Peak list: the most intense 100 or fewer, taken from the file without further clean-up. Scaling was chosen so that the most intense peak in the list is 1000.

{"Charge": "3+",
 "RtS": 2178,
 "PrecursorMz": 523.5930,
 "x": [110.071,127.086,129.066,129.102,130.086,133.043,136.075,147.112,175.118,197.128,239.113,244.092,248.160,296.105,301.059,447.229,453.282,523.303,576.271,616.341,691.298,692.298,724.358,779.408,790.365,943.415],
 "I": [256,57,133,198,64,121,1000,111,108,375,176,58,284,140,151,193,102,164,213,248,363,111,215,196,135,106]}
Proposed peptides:
- KGPGLYYVDENGTR: 99%
Modified residues: none; Monoisotopic mass: 1567.7631 Da; Error: -3.8 ppm; Intensity explained: 52%; Bonds covered: 7 of 13; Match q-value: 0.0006; Observed mass: 1567.757 Da
Fragment annotation:
y1: 175.118
y4: 447.229
y5: 576.271
y6: 691.298
y7: 790.365
b5: 453.282
b6: 616.341
b7: 779.408
int EN: 244.092
Imm-Y: 136.075
y6 isotope: 692.298

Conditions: The sample originates from Bos taurus. Sample details: strain: TBL20 (BL20 infected with Theileria annulata Hissar); material: extracellular vesicles from culture supernatant; treatment: Theileria annulata infection; time: 12 hours conditioning; medium: RPMI with 20% EV-depleted fetal calf serum; extract: ultracentrifugation EV pellet, tryptic digest. The protease used was trypsin. Spectra were acquired on Q Exactive.